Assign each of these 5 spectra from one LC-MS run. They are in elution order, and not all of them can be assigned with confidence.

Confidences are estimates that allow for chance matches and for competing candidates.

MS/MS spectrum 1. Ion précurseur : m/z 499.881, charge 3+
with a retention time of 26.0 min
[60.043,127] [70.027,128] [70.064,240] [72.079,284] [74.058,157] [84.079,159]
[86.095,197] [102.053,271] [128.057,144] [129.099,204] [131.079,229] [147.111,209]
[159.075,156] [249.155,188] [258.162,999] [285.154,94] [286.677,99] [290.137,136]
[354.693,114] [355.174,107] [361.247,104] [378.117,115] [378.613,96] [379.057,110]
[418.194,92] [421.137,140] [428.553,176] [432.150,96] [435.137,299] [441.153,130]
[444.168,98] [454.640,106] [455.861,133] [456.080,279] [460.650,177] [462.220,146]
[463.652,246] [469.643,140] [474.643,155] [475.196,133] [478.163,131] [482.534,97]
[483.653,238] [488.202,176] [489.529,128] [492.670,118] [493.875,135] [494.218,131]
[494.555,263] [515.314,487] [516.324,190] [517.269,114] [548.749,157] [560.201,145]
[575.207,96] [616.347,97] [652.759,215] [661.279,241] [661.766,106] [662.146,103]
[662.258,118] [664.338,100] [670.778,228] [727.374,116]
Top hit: unknown

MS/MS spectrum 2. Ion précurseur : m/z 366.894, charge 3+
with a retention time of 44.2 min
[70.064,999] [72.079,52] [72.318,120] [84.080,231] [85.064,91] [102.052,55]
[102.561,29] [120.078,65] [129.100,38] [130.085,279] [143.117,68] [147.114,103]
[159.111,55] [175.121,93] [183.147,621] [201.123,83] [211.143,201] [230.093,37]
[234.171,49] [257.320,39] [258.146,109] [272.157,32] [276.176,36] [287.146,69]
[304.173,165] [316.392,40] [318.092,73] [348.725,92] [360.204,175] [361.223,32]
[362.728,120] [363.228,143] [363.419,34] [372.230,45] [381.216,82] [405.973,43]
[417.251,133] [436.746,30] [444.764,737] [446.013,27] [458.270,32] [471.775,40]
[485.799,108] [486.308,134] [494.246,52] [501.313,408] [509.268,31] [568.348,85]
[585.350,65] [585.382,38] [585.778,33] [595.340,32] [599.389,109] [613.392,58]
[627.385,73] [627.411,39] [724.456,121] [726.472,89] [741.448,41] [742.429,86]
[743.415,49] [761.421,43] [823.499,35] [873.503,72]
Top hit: unassigned

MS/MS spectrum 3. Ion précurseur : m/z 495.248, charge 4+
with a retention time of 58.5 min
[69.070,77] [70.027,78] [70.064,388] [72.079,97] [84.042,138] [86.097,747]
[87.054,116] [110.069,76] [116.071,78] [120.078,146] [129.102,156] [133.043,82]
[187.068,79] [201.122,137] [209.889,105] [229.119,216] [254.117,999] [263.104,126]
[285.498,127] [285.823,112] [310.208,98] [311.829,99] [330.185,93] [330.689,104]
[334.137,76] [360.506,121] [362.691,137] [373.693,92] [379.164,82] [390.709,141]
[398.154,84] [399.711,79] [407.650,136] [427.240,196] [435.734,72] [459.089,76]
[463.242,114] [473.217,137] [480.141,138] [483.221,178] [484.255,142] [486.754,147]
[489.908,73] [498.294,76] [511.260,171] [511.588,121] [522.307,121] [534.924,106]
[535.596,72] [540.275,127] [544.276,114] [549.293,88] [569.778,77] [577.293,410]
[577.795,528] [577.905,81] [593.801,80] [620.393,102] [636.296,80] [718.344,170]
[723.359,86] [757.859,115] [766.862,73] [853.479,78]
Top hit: unknown

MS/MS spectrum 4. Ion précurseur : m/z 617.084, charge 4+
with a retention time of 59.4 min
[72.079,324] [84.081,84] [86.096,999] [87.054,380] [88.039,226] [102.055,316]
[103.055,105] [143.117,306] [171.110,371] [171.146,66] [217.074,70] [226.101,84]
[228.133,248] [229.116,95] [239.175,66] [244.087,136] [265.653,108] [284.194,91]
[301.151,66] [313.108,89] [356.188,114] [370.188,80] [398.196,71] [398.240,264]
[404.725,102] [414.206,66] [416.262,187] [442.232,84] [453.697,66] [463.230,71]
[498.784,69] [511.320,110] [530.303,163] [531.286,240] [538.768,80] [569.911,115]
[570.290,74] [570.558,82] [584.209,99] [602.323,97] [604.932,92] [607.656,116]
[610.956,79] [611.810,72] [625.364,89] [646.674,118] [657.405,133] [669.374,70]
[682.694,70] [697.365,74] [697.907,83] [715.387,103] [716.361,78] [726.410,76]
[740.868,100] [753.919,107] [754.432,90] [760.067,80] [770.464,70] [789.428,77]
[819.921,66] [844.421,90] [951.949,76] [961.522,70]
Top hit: AVLNIGSNEPSQLAINENANGLAR
Reliability: probable
Competing matches: none
Assignments:
86.10 → Imm-L/I
87.05 → Imm-N
171.11 → b2
72.08 → Imm-V
102.06 → Imm-E
143.12 → a2
398.24 → b4
416.26 → y4
530.30 → y5
356.19 → int ANGL
511.32 → b5
265.65 → y5++
715.39 → y7
284.19 → b3
844.42 → y8
414.21 → y8-NH3++

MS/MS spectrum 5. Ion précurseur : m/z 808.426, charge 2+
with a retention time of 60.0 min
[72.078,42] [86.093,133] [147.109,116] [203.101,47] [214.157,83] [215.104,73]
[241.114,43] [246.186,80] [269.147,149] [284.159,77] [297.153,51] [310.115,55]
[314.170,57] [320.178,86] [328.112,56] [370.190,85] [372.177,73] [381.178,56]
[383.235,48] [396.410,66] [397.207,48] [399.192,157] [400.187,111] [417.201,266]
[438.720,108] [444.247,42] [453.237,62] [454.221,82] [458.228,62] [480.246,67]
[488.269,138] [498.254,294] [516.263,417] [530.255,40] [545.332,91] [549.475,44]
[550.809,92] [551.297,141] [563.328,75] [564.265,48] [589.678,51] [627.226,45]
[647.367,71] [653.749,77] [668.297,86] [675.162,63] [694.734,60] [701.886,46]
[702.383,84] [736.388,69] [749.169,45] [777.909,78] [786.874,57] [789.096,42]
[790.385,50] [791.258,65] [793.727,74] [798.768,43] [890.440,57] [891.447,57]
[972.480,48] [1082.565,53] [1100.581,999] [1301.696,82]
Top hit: unassigned

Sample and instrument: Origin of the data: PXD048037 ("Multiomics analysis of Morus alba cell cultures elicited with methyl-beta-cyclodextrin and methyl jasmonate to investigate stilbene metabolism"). Sample organism: Morus alba. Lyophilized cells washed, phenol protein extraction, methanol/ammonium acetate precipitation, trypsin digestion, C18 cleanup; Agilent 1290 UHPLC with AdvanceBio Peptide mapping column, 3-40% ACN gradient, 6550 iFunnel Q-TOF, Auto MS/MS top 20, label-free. The sample was digested using trypsin. Mass spectrometer 6550 iFunnel Q-TOF LC/MS, fragmentation CID.